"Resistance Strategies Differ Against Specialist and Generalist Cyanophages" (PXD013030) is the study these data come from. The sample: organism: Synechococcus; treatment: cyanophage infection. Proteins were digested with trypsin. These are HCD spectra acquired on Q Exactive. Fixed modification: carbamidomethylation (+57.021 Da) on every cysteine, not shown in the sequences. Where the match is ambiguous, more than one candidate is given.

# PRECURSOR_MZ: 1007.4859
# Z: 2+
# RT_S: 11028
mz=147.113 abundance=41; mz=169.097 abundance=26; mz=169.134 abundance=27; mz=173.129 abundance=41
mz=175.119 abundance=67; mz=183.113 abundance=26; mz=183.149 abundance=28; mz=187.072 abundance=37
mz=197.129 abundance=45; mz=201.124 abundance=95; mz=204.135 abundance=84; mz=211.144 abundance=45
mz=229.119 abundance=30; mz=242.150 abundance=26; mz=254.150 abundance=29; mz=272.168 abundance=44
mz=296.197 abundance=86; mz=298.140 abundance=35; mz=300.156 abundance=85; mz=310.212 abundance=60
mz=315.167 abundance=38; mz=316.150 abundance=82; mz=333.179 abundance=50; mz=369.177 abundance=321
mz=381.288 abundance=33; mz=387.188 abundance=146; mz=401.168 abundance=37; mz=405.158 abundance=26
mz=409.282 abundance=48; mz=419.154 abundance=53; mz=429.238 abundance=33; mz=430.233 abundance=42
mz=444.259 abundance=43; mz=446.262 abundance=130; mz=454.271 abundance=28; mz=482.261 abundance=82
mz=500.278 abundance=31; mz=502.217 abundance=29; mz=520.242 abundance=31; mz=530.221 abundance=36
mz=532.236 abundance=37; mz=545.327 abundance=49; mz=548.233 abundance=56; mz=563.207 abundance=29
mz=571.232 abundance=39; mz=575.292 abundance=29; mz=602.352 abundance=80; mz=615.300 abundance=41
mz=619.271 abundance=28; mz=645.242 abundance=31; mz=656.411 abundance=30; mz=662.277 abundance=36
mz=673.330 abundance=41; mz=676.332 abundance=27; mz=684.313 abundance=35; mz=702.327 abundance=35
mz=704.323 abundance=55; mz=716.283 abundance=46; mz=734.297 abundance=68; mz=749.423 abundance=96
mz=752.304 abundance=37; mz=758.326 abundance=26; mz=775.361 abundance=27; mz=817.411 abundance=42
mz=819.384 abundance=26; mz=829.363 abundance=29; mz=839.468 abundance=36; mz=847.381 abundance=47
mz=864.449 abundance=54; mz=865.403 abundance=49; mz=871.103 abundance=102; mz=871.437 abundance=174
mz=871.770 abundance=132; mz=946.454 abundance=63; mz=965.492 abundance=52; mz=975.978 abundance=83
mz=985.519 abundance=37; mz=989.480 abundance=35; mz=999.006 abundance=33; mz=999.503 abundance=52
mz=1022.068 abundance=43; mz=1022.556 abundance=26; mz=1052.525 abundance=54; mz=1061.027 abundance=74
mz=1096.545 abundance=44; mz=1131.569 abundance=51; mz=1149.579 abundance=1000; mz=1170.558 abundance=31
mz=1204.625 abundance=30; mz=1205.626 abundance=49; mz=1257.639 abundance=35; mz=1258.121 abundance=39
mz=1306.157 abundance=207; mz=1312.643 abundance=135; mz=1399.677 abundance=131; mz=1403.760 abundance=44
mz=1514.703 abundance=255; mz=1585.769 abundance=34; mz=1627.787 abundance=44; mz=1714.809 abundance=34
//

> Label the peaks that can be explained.
y1 = 147.113, y2 = 204.135, y3 = 333.179, y4 = 446.262, y5 = 545.327, y6 = 602.352, y7 = 749.423, y8 = 864.449, y9 = 965.492, y10 = 1052.525, y11 = 1149.579, y11(2+) = 575.292, y12 = 1312.643, y13 = 1399.677, y14 = 1514.703, y15 = 1627.787, y16 = 1714.809, b2 = 187.072, b3 = 300.156, b4 = 387.188, b5 = 500.278, b6 = 615.300, b7 = 702.327, b8 = 865.403, y3-18 = 315.167, y3-17 = 316.150, y4-17 = 429.238, y11-18 = 1131.569, b4-18 = 369.177, b5-18 = 482.261, b8-18 = 847.381, int IS-28 = 173.129, int IS-18 = 183.113, int IS = 201.124, int DI = 229.119, int PSTD = 401.168, int PSTDF = 548.233

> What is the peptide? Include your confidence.
ADISIDSYPSTDFGVLEGK [99%]

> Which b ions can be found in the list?
b2, b3, b4, b5, b6, b7 and b8.

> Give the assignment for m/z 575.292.
You are looking at y11(2+) at m/z 575.292, which corresponds to the last 11 residues (PSTDFGVLEGK), charge 2+.

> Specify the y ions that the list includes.
y1, y2, y3, y4, y5, y6, y7, y8, y9, y10, y11, y12, y13, y14, y15 and y16.

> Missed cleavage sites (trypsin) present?
No.